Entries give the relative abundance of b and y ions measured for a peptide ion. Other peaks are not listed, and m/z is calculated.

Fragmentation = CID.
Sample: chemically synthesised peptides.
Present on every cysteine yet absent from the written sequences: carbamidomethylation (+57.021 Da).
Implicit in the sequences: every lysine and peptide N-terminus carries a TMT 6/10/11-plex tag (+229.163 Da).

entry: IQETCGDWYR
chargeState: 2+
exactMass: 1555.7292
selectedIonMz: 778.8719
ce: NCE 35
Mz: [1033.4822,524.2616,1214.4895,957.3883,600.3555,1219.5615,343.2543,1086.4309,1382.6249,471.3128,701.4031,856.3406,861.4338,696.3100,918.4553,338.1823,639.2885]
I: [100,75,21,16,12,10,9,8,8,7,6,4,4,3,3,1,1]
ion: ["b7","y3","y9","y7","b3","b8","b1","y8","b9","b2","b4","y6","b5","y5","b6","y2","y4"]

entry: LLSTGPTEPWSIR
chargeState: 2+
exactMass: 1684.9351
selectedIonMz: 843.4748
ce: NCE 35
Mz: [658.3671,1028.5825,1230.6113,1343.6954,456.3383,1042.5316,343.2543,985.5101,1143.5793,701.4395,644.4180,543.3704,899.5400,798.4922,1311.7146,1511.8307,787.4097,1125.6353,561.3143,1398.7467,375.2350,888.4574,288.2030]
I: [100,82,47,42,34,34,30,26,26,23,20,19,7,6,6,6,4,4,3,3,2,2,1]
ion: ["y5","b8","y11","y12","b2","y9","b1","y8","y10","b5","b4","b3","b7","b6","b10","b12","y6","b9","y4","b11","y3","y7","y2"]

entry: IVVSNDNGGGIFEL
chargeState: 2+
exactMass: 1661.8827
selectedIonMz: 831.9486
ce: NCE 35
Mz: [628.4232,1255.6843,541.3911,1142.6003,1402.7528,408.2129,442.3227,1122.5062,692.3614,971.5359,1085.5789,742.4661,1028.5574,1221.5746,343.2543,857.4930,806.4043,1320.6431,261.1445,635.3399,921.4312,1035.4741,521.2970,578.3184]
I: [100,78,35,27,21,20,17,17,16,16,11,8,8,8,7,7,4,4,3,3,3,3,2,2]
ion: ["b4","b11","b3","b10","b12","y3","b2","y11","y7","b7","b9","b5","b8","y12","b1","b6","y8","y13","y2","y6","y9","y10","y4","y5"]

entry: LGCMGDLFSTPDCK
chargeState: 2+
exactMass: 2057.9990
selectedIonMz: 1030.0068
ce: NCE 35
Mz: [863.3953,536.3064,748.3861,1196.6183,1523.7072,936.4658,1123.5477,976.4794,1311.6453,1083.5342,849.4338,1210.5798,1368.6666,560.3064,691.3469,1716.7593,343.2543,1499.7072,376.2757,400.2757,651.3333,1683.7378,750.3572,1659.7378]
I: [100,76,65,58,46,28,28,25,23,20,16,14,11,9,8,8,5,5,4,3,3,3,1,1]
ion: ["b6","y2","y4","y8","b12","y6","b8","b7","y9","y7","y5","b9","y10","b3","b4","y13","b1","y11","y1","b2","y3","b13","y11++","y12"]

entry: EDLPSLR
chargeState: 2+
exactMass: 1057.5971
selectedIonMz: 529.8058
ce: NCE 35
Mz: [474.2397,585.3719,587.3238,771.4086,884.4927,472.2878,175.1190,359.2128,700.3988,684.3766,288.2030]
I: [100,89,27,14,9,8,7,6,6,2,1]
ion: ["b2","y5","b3","b5","b6","y4","y1","b1","y6","b4","y2"]

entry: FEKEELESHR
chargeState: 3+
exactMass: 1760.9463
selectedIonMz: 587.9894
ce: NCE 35
Mz: [682.3791,725.8951,794.4246,561.3158,399.2099,496.7945,641.3365,628.8434,175.1190,506.2812,617.8578,693.3647,770.3792,528.2525,377.2386,432.2732,1450.7830,312.1779,899.4218,1363.7510]
I: [100,80,76,61,54,39,26,22,20,20,20,20,15,11,9,7,7,4,4,2]
ion: ["b7++","b8++","b9++","b5++","y3","b4++","y5","y8++","y1","b2","b6++","y9++","y6","y4","b1","b3++","b8","y2","y7","b7"]

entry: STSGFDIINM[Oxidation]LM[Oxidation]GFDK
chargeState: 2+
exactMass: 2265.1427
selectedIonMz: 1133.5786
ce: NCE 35
Mz: [824.3987,376.2757,937.4828,1050.5669,695.3926,1164.6099,1216.5903,1442.7584,1890.8815,709.3718,842.4280,1424.7292]
I: [100,40,40,40,20,20,20,20,20,10,10,10]
ion: ["b6","y1","b7","b8","y4","b9","y8","y10","b15","b5","y5","b11"]